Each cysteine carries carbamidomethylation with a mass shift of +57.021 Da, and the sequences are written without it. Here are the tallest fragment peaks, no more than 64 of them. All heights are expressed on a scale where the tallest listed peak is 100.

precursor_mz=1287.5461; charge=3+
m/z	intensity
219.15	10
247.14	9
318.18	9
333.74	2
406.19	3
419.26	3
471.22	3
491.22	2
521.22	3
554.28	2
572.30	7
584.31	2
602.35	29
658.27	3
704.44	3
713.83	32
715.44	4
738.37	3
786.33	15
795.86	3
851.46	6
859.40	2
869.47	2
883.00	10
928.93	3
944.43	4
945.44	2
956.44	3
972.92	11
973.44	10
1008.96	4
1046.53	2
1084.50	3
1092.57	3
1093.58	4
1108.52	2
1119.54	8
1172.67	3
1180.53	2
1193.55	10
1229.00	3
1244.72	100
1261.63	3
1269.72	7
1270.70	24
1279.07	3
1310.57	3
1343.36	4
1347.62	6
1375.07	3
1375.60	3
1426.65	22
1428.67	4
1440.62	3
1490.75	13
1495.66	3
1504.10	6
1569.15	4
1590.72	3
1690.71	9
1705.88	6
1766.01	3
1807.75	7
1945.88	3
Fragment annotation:
y3	406.19
y4	521.22
y5	658.27
y7	786.33
y9	956.44
y11	1084.50
y15	1426.65
y15++	713.83
y19++	944.43
y20++	972.92
y23++	1108.52
y26++	1310.57
y27++	1375.07
y29++	1504.10
b2	247.14
b3	318.18
a2	219.15
int PGSTGA	471.22
Peptide call: FVAYNEEEEEEDCSLAGPNSYPGSTGAAVGAHDACR selected as M+1 45% / FVAYN[Deamidated]EEEEEEDCSLAGPNSYPGSTGAAVGAHDACR 40%
From protein: Afadin (AFDN, P55196); Protein positions: 1730-1765; Measured neutral mass: 3859.616 Da (M+1 peak)

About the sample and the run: The sample under study is from Homo sapiens. Sample conditions: material: cell lysate tryptic digest; method: 1D RP UHPLC-MS/MS, 240 min gradient. Enzyme used for proteolysis: trypsin. Fragmented using HCD.